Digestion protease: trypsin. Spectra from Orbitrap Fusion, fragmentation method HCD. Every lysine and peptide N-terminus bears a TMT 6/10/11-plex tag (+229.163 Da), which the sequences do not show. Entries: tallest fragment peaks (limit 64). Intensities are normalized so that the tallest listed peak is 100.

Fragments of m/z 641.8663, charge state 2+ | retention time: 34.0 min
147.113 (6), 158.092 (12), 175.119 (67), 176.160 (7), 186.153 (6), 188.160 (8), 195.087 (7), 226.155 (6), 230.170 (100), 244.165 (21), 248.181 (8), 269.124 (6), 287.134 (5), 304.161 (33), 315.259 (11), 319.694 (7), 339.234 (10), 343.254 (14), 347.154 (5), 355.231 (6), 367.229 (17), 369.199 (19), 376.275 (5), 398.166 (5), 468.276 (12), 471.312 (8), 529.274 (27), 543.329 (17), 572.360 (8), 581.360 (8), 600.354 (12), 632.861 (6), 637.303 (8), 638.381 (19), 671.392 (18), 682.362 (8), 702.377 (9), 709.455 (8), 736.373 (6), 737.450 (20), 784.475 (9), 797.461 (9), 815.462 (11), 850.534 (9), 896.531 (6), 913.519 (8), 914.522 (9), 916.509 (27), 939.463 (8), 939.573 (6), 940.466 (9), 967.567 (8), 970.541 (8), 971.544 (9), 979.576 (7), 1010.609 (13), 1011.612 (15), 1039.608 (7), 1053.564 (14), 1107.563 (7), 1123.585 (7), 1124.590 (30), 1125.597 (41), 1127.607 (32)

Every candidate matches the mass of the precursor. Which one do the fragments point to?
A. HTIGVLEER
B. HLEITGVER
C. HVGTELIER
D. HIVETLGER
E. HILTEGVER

A
In terms of matched b and y ions, the counts are 13 for A, 5 for B, 5 for C, 5 for D and 5 for E.

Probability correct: 0.90
Identified fragments: y1 (175.119); y2 (304.161); y6 (702.377); y7 (815.462); y8 (916.509); b1 (367.229); b2 (468.276); b3 (581.360); b4 (638.381); b4²⁺ (319.694); b5 (737.450); b6 (850.534); b7 (979.576); y1-NH3 (158.092); y2-NH3 (287.134); a1 (339.234); a5 (709.455); prec-H2O²⁺ (632.861); intact tag (230.170)